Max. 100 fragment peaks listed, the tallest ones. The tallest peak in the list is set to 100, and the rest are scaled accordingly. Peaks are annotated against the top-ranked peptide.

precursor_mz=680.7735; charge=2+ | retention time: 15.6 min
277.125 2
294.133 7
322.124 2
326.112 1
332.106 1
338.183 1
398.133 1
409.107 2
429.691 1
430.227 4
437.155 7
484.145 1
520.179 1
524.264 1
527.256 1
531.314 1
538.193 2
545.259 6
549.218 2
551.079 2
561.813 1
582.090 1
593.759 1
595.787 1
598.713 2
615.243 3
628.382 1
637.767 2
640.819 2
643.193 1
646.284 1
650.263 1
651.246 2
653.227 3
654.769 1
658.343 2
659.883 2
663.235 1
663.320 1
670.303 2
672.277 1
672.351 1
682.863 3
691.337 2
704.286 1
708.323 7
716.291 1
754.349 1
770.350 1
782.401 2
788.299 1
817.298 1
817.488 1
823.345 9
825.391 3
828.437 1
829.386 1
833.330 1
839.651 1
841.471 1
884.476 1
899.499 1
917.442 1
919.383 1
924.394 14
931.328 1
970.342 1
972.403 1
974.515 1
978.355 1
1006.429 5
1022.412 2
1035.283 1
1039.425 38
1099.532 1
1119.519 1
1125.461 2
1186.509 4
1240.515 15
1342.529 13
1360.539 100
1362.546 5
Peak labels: 430.23: y4 | 545.26: y5 +D | 708.32: y6 +Y | 823.35: y7 +D | 924.39: y8 +T | 1039.43: y9 +D | 1186.51: y10 +F | 593.76: y10++ | 322.12: b2 +C[Propionamide]F | 437.16: b3 +D | 538.19: b4 +T | 653.23: b5 +D | 931.33: b7 +YD | 527.26: y5-H2O | 1022.41: y9-NH3 | 520.18: b4-H2O | 970.34: b8-H2O | 1360.54: precursor
Assignment: C[Propionamide]FDTDYDGPEK 90%
Error: +2.6 ppm
Share of listed intensity explained: 61%
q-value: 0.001
Order taken from the database: G8-K11

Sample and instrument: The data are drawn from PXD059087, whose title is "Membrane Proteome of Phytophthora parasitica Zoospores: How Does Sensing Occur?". This sample is of Phytophthora nicotianae origin. Recorded for this sample: material: zoospore flagella membrane fraction; time: zoospore stage; medium: V8 liquid medium, then 2% water agar for 7 days, zoospores released in water; extract: membrane-enriched (Mem-PER), SDS-PAGE gel band in-gel tryptic digest. The enzyme used for digestion was trypsin. MS/MS acquired on timsTOF Pro.